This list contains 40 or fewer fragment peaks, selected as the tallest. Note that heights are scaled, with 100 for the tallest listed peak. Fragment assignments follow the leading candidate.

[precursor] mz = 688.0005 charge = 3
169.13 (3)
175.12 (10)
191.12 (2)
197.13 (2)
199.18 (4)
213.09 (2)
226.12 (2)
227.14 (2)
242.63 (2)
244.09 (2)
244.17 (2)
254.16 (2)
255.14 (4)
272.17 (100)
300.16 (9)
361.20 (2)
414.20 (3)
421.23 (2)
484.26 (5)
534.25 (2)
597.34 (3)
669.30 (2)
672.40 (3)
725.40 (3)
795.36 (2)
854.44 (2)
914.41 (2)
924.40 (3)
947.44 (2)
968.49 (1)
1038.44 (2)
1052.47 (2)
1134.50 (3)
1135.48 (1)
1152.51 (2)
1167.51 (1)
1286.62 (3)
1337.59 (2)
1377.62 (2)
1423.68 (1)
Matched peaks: 175.12 -> y1, 272.17 -> y2, 484.26 -> y4, 242.63 -> y4++, 597.34 -> y5, 725.40 -> y6, 854.44 -> y7, 968.49 -> y8, 1286.62 -> y11, 1423.68 -> y12, 300.16 -> b2, 414.20 -> b3, 947.44 -> b8, 1337.59 -> b11, 669.30 -> b11++, 254.16 -> y2-H2O, 255.14 -> y2-NH3, 213.09 -> int. PD, 226.12 -> int. PQ, 244.09 -> int. EN, 534.25 -> int. PQHGN
Top candidate: (+57.02)-LENPQHGNFNEQLPDPR [0.70]
Neutral mass: 2060.980 Da

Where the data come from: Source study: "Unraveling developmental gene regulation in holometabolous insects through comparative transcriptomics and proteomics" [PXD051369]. Origin (species): Bombyx mori. Proteins were digested with trypsin. Spectra were acquired by HCD fragmentation; the instrument was Orbitrap Exploris 480.